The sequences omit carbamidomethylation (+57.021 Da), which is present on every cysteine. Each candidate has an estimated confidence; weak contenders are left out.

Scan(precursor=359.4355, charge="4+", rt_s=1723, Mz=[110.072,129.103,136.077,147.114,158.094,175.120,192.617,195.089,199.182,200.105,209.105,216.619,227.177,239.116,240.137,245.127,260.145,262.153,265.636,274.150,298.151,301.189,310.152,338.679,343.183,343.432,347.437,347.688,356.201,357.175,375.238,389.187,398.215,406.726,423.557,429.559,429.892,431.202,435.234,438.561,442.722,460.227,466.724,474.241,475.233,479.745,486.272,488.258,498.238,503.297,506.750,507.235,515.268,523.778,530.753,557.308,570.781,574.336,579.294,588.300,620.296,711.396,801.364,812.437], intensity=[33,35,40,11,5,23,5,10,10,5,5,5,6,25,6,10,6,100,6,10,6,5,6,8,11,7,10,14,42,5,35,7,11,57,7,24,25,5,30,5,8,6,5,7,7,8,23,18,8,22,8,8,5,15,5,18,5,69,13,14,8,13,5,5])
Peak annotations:
110.07: immonium H
136.08: immonium Y
158.09: y1-NH3
175.12: y1
200.11: int. AQ
209.11: int. HA
239.12: int. TH
245.13: y2-NH3
260.15: b2
262.15: y2
310.15: int. THA
347.69: y6-NH3²⁺
356.20: y6²⁺
375.24: y3
389.19: b3
398.22: y7-NH3²⁺
406.73: y7²⁺
431.20: b7²⁺
435.23: y11³⁺
460.23: b4
466.72: b8²⁺
479.75: y8-NH3²⁺
486.27: y4-NH3
488.26: y8²⁺
503.30: y4
515.27: y9-NH3²⁺
523.78: y9²⁺
530.75: b9²⁺
557.31: y5-NH3
574.34: y5
579.29: y10-H2O²⁺
588.30: y10²⁺
711.40: y6
812.44: y7
Peptide: MKEAYTHAQISR
Certainty: 0.99
Molecular formula: C61H99N19O19S
Calculated monoisotopic mass: 1433.7085 Da
Mass error: +3.0 ppm
Bond coverage: 11 of 11
From protein: Serine/threonine-protein kinase ATR (ATR, Q13535)
Species: Homo sapiens

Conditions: The sample was sourced from Homo sapiens. Digested with trypsin. Fragmentation type: HCD.